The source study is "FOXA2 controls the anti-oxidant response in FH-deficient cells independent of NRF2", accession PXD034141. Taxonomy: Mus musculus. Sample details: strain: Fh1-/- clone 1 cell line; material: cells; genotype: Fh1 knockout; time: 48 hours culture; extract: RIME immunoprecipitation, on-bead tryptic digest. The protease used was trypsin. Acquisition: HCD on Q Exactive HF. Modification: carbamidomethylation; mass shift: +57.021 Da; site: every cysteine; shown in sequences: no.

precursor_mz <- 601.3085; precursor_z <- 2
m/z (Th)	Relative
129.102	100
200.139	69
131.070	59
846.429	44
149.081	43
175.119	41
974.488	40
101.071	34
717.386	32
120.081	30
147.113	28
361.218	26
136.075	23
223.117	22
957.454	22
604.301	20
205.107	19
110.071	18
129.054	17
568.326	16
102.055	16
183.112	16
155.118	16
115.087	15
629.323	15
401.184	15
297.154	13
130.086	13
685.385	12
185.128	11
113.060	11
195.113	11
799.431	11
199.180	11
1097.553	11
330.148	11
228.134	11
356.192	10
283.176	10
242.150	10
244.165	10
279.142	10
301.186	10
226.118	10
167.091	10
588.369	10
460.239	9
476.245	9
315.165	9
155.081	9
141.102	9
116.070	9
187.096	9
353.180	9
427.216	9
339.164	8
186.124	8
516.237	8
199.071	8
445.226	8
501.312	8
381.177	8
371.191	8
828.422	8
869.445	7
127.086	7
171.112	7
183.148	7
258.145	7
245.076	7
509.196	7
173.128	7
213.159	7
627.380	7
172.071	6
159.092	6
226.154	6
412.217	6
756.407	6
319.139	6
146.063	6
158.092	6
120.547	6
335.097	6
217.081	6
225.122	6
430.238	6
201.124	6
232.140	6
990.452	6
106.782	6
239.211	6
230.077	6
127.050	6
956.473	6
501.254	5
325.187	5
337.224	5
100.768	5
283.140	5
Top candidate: NLQELQDSVR (very high, 99%)
Modifications: none
Chemical formula: C49H84N16O19
Bonds covered: 7 of 9
Order not shown by the fragments: N1-L2, S8-V9
Peak assignments:
imm(Q): 101.071
imm(E): 102.055
y1-NH3: 158.092
y1: 175.119
a2: 200.139
b2: 228.134
b3-NH3: 339.164
internal LQE-H2O: 353.180
b3: 356.192
y3: 361.218
internal LQE: 371.191
y4: 476.245
y5: 604.301
y6: 717.386
y7-H2O: 828.422
y7: 846.429
y8-H2O: 956.473
y8-NH3: 957.454
y8: 974.488